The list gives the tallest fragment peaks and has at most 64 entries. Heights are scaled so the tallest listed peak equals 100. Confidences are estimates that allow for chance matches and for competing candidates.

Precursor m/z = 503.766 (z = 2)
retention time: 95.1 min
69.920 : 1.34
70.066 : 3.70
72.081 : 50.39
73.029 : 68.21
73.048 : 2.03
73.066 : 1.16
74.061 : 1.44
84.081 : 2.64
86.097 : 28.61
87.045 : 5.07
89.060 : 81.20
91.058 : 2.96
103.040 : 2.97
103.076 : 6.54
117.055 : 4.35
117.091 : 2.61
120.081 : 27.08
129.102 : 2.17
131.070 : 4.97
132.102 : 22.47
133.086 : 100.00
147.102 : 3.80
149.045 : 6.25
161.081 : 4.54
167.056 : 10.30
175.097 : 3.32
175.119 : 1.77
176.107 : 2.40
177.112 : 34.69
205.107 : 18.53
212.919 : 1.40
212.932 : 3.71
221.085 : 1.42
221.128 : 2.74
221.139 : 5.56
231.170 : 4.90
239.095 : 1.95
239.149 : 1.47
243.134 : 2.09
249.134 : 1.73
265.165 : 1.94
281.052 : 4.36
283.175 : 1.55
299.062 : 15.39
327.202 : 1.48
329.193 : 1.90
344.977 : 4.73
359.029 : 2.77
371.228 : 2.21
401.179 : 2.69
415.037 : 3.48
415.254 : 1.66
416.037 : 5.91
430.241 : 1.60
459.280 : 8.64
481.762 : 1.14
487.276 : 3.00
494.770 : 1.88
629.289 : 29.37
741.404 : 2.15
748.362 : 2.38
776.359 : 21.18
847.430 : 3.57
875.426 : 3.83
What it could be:
1. REDLDFVL [likely]
Precursor neutral mass: 1005.517 Da
Fragment ions:
132.10	y1
231.17	y2
401.18	b3
629.29	b5
776.36	b6
875.43	b7
748.36	a6
847.43	a7
72.08	imm V
86.10	imm L/I
120.08	imm F

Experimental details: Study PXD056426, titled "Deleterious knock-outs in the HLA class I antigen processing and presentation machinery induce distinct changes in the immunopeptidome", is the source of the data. The sample material stems from Homo sapiens. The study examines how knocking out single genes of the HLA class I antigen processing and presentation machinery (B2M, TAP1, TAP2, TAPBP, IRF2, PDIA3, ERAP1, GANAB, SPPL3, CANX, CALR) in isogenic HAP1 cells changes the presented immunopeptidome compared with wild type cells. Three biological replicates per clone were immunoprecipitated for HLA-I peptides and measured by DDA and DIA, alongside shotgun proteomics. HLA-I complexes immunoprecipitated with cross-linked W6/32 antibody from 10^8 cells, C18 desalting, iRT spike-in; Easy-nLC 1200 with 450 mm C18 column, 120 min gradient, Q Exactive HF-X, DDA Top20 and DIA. Sample details: strain: HAP1; material: cultured cells; extract: HLA class I immunopeptides (W6/32 immunoprecipitation). Enzyme: none (no digestion step). Fragmentation was carried out by HCD.